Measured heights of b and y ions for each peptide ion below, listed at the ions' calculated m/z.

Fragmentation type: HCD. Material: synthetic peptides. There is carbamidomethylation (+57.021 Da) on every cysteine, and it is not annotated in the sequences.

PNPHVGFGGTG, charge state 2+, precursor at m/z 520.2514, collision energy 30
BEGIN PEAKS
177.087 | 40 y2
212.103 | 100 b2
234.108 | 10 y3
301.656 | 8 b6 2+
309.156 | 4 b3
403.701 | 10 b8 2+
432.212 | 25 b9 2+
438.198 | 5 y5
446.215 | 34 b4
482.735 | 13 b10 2+
545.283 | 27 b5
594.288 | 17 y7
602.305 | 14 b6
731.347 | 20 y8
749.373 | 21 b7
806.394 | 13 b8
828.400 | 75 y9
863.416 | 35 b9
942.443 | 15 y10
END PEAKS

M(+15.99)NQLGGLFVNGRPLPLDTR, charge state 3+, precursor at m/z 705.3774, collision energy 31
BEGIN PEAKS
175.119 | 12 y1
262.086 | 21 b2
276.167 | 85 y2
390.144 | 35 b3
503.228 | 7 b4
512.799 | 2 y9 2+
569.820 | 4 y10 2+
601.330 | 4 y5
619.354 | 6 y11 2+
692.888 | 13 y12 2+
749.430 | 6 y13 2+
757.401 | 3 b14 2+
777.941 | 19 y14 2+
806.452 | 100 y15 2+
811.467 | 10 y7
862.994 | 52 y16 2+
877.424 | 2 b8
927.023 | 18 y17 2+
984.045 | 6 y18 2+
END PEAKS

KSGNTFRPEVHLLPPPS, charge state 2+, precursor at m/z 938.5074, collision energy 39
BEGIN PEAKS
203.103 | 46 y2
300.155 | 100 y3
397.208 | 45 y4
509.259 | 2 b9 2+
558.793 | 1 b10 2+
627.323 | 11 b11 2+
683.865 | 4 b12 2+
740.407 | 2 b13 2+
791.416 | 6 b7
859.504 | 1 y8
1017.511 | 9 b9
1116.580 | 6 b10
1253.639 | 7 b11
1366.723 | 8 b12
1479.807 | 6 b13
END PEAKS

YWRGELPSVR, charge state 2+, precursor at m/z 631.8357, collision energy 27
BEGIN PEAKS
175.119 | 100 y1
274.187 | 4 y2
350.150 | 18 b2
451.730 | 6 b7 2+
457.264 | 16 y8 2+
458.272 | 31 y4
495.246 | 7 b8 2+
506.251 | 31 b3
550.304 | 7 y9 2+
571.356 | 72 y5
692.315 | 54 b5
700.399 | 6 y6
757.420 | 79 y7
805.399 | 49 b6
989.484 | 23 b8
1088.552 | 44 b9
END PEAKS

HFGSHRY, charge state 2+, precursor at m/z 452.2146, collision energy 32
BEGIN PEAKS
182.081 | 2 y1
285.135 | 33 b2
338.182 | 5 y2
361.678 | 4 b6 2+
383.685 | 4 y6 2+
429.188 | 4 b4
475.241 | 4 y3
562.273 | 6 y4
619.295 | 91 y5
766.363 | 100 y6
END PEAKS

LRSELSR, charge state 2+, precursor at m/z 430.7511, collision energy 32
BEGIN PEAKS
175.119 | 55 y1
262.151 | 8 y2
270.192 | 13 b2
357.224 | 6 b3
374.209 | 13 y6 2+
375.235 | 24 y3
486.267 | 43 b4
504.278 | 13 y4
591.310 | 100 y5
599.351 | 29 b5
686.383 | 29 b6
END PEAKS

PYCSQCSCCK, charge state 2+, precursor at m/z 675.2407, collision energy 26
BEGIN PEAKS
147.113 | 5 y1
261.123 | 43 b2
307.143 | 11 y2
421.154 | 31 b3
467.174 | 8 y3
508.186 | 5 b4
545.183 | 16 y8 2+
554.206 | 15 y4
626.714 | 26 y9 2+
636.245 | 7 b5
714.237 | 25 y5
796.275 | 4 b6
842.295 | 13 y6
883.307 | 2 b7
929.327 | 54 y7
1043.338 | 3 b8
1089.358 | 100 y8
1203.369 | 3 b9
1252.421 | 29 y9
END PEAKS

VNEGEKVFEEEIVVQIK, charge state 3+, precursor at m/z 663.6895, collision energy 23
BEGIN PEAKS
147.113 | 10 y1
214.119 | 40 b2
260.197 | 5 y2
343.161 | 16 b3
350.242 | 12 y6 2+
388.255 | 17 y3
414.763 | 3 y7 2+
452.232 | 29 b8 2+
487.324 | 55 y4
516.753 | 10 b9 2+
529.225 | 3 b5
581.275 | 17 b10 2+
586.392 | 100 y5
617.340 | 5 y10 2+
645.796 | 66 b11 2+
657.320 | 19 b6
699.476 | 59 y6
702.338 | 29 b12 2+
730.922 | 5 y12 2+
751.872 | 16 b13 2+
756.389 | 10 b7
801.406 | 5 b14 2+
823.954 | 59 y14 2+
865.436 | 5 b15 2+
888.475 | 100 y15 2+
903.457 | 41 b8
945.496 | 50 y16 2+
957.562 | 19 y8
1032.500 | 12 b9
1086.604 | 10 y9
1161.542 | 9 b10
1290.585 | 22 b11
END PEAKS

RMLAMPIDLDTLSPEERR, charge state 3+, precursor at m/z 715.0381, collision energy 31
BEGIN PEAKS
166.114 | 31 y2 2+
175.119 | 25 y1
201.120 | 6 b3 2+
230.635 | 19 y3 2+
343.683 | 6 y5 2+
387.199 | 12 y6 2+
472.270 | 6 b4
494.265 | 100 y8 2+
603.311 | 38 b5
608.320 | 62 y10 2+
686.358 | 12 y5
700.363 | 12 b6
770.902 | 6 y13 2+
773.390 | 12 y6
813.447 | 6 b7
886.474 | 6 y7
928.474 | 56 b8
994.003 | 19 y17 2+
1156.585 | 31 b10
END PEAKS

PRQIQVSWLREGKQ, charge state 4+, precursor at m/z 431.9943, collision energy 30
BEGIN PEAKS
147.076 | 68 y1
191.614 | 15 b3 2+
248.156 | 12 b4 2+
254.161 | 35 b2
275.171 | 4 y2
312.185 | 56 b5 2+
332.193 | 6 y3
361.719 | 4 b6 2+
365.714 | 11 y6 2+
382.220 | 70 b3
410.891 | 1 y10 3+
458.754 | 33 y7 2+
461.235 | 4 y4
465.261 | 2 b11 3+
495.304 | 68 b4
502.270 | 100 y8 2+
526.967 | 1 b13 3+
543.306 | 22 y13 3+
551.804 | 50 y9 2+
615.833 | 7 y10 2+
617.337 | 19 y5
623.362 | 44 b5
722.431 | 4 b6
725.899 | 2 b12 2+
730.421 | 30 y6
916.500 | 11 y7
1003.532 | 16 y8
END PEAKS

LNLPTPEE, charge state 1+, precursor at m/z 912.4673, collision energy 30
BEGIN PEAKS
228.134 | 37 b2
277.103 | 3 y2
341.218 | 16 b3
374.156 | 100 y3
438.271 | 2 b4
475.203 | 8 y4
539.319 | 6 b5
572.256 | 30 y5
685.340 | 9 y6
765.414 | 1 b7
END PEAKS

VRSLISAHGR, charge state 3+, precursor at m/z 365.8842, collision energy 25
BEGIN PEAKS
175.119 | 9 y1
185.103 | 52 y3 2+
220.622 | 18 y4 2+
228.650 | 3 b4 2+
232.140 | 32 y2
256.177 | 2 b2
264.138 | 32 y5 2+
320.680 | 5 y6 2+
328.708 | 8 b6 2+
343.209 | 11 b3
369.199 | 63 y3
420.738 | 3 y8 2+
432.756 | 3 b8 2+
440.236 | 39 y4
456.293 | 100 b4
498.789 | 1 y9 2+
527.268 | 94 y5
569.377 | 33 b5
640.353 | 3 y6
656.409 | 20 b6
727.446 | 23 b7
END PEAKS

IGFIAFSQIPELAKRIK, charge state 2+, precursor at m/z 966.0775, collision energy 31
BEGIN PEAKS
147.113 | 5 y1
318.181 | 43 b3
416.298 | 7 y3
431.265 | 7 b4
502.302 | 11 b5
544.393 | 5 y4
615.430 | 9 y5
649.371 | 9 b6
715.430 | 5 y12 2+
728.514 | 9 y6
736.403 | 2 b7
750.948 | 14 y13 2+
807.490 | 5 y14 2+
836.483 | 5 b15 2+
864.461 | 11 b8
881.025 | 5 y15 2+
909.535 | 5 y16 2+
954.609 | 100 y8
977.545 | 11 b9
1067.693 | 20 y9
1195.752 | 14 y10
1282.784 | 36 y11
1429.853 | 23 y12
1500.890 | 20 y13
1613.974 | 2 y14
END PEAKS

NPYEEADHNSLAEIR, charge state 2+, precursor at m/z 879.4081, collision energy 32
BEGIN PEAKS
175.119 | 37 y1
212.103 | 28 b2
288.203 | 72 y2
375.166 | 49 b3
417.246 | 14 y3
470.254 | 11 y8 2+
488.283 | 22 y4
504.209 | 23 b4
527.767 | 3 y9 2+
563.286 | 10 y10 2+
601.367 | 12 y5
627.807 | 16 y11 2+
633.251 | 20 b5
688.399 | 30 y6
692.329 | 27 y12 2+
704.289 | 7 b6
735.810 | 3 b13 2+
773.860 | 59 y13 2+
802.442 | 50 y7
819.316 | 14 b7
822.387 | 100 y14 2+
939.501 | 99 y8
956.374 | 11 b8
1054.528 | 56 y9
1070.417 | 4 b9
1125.565 | 58 y10
1157.449 | 4 b10
1254.607 | 64 y11
1270.533 | 5 b11
1341.571 | 4 b12
1383.650 | 74 y12
1470.613 | 13 b13
1546.713 | 24 y13
1583.697 | 3 b14
END PEAKS